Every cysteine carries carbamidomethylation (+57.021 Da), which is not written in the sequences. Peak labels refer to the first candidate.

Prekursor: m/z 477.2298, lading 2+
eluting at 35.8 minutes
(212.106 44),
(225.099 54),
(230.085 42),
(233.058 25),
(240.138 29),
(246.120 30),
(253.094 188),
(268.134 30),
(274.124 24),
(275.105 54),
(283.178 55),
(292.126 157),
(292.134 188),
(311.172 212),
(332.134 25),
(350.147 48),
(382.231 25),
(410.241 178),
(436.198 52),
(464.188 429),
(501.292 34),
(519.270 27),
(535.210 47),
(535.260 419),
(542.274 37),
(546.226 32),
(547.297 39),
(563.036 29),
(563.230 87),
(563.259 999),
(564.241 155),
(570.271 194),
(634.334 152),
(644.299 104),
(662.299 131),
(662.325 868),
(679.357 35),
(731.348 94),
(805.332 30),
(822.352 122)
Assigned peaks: 292.134 y2 +CL, 253.094 b2 +DH, 350.147 b3 +P, 464.188 b4 +N, 563.259 b5 +V, 662.325 b6 +V, 822.352 b7 +C, 274.124 y2-H2O, 332.134 b3-H2O, 546.226 b5-NH3, 805.332 b7-NH3, 225.099 a2, 436.198 a4, 535.260 a5, 634.334 a6, 311.172 internal PNV, 410.241 internal PNVV, 570.271 internal PNVVC
Peptide: DHPNVVCL, probability 99%
Mods: only the fixed ones
Formula: C40H64N12O13S
Calculated mass: 952.4437 Da
Intensity explained: 76%
Bond coverage: 6 of 7
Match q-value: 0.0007
Neutral mass: 952.445 Da
Residues whose order the peaks leave open: D1-H2

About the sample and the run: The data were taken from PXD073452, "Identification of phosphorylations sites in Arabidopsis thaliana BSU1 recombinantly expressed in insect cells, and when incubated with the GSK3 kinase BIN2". The sample was taken from Arabidopsis thaliana. The digestion used chymotrypsin.